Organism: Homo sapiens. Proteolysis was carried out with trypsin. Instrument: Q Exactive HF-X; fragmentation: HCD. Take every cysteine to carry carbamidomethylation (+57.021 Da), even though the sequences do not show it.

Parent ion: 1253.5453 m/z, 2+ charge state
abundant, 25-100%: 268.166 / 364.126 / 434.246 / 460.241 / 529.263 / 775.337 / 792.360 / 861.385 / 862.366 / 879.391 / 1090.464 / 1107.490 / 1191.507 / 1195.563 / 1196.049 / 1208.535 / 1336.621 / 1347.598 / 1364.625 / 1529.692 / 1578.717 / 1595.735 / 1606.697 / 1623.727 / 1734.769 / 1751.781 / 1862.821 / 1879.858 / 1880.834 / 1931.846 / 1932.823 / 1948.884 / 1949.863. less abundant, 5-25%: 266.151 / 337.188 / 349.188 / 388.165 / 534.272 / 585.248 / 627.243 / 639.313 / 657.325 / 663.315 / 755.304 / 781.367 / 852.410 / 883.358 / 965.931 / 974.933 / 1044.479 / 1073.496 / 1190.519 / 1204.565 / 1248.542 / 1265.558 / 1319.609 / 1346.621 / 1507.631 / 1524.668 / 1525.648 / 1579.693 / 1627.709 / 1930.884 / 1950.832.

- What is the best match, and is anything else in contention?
  QGADR[+6.0201]EESPMTGVCVQQS[+79.9663]PVASS
Chance of being right: 99%

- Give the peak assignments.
  - y5, 460.241
- b13, 1364.625
- b13-NH3, 1347.598
- b8, 879.391
- b8-NH3, 862.366
- b16, 1751.781
- b10, 1107.490
- b15-NH3, 1606.697
- b16-NH3, 1734.769
- b15, 1623.727
- b7, 792.360
- b10-NH3, 1090.464
- b11-NH3, 1191.507
- b11, 1208.535
- b17-NH3, 1862.821
- a15, 1595.735
- b7-NH3, 775.337
- b17, 1879.858
- b18-H3PO4, 1948.884
- y6-H3PO4, 529.263
- b8-H2O, 861.385
- internal S[+79.9663]PV, 364.126
- internal PVA, 268.166
- y15-H3PO4, 1529.692
- b14-NH3, 1507.631
- y8, 883.358
- y7-H3PO4, 657.325
- b14, 1524.668
- b11-H2O, 1190.519
- b13-H2O, 1346.621
- b6, 663.315
- b12, 1265.558
- y15, 1627.709
- b12-NH3, 1248.542
- b5, 534.272
- y7, 755.304
- y10-H3PO4, 1044.479
- internal CVQ, 388.165
- precursor-H3PO4++, 1204.565
- y6, 627.243
- b18-H3PO4++, 974.933